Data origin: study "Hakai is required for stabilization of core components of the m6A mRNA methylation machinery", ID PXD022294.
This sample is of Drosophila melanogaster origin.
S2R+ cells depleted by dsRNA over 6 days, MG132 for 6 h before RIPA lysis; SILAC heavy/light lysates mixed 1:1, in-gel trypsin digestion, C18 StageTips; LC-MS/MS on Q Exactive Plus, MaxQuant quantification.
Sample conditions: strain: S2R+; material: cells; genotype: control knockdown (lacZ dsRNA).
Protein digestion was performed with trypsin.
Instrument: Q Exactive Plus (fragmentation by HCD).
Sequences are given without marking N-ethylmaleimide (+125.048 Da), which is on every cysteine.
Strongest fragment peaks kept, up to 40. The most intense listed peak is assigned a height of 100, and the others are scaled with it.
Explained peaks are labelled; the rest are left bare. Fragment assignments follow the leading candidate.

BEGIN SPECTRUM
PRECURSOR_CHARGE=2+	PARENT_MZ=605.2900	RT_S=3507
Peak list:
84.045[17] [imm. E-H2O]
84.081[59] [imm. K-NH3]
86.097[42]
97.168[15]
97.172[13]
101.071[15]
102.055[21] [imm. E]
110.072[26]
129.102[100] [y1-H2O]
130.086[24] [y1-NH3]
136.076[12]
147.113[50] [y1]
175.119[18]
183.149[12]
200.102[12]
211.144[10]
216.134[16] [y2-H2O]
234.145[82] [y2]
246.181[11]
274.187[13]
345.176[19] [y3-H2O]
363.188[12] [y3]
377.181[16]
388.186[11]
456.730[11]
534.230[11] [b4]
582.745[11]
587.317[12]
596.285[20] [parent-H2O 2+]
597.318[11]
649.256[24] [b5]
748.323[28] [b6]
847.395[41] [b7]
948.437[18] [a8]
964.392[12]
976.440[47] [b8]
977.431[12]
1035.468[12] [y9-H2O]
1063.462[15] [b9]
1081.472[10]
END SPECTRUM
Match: RFDDDVVESK
Match confidence: 0.99
Mods: none | Elemental formula: C51H80N14O20 | Monoisotopic mass: 1208.5673 Da | Precursor error: -1.6 ppm | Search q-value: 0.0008 | Neutral mass: 1208.565 Da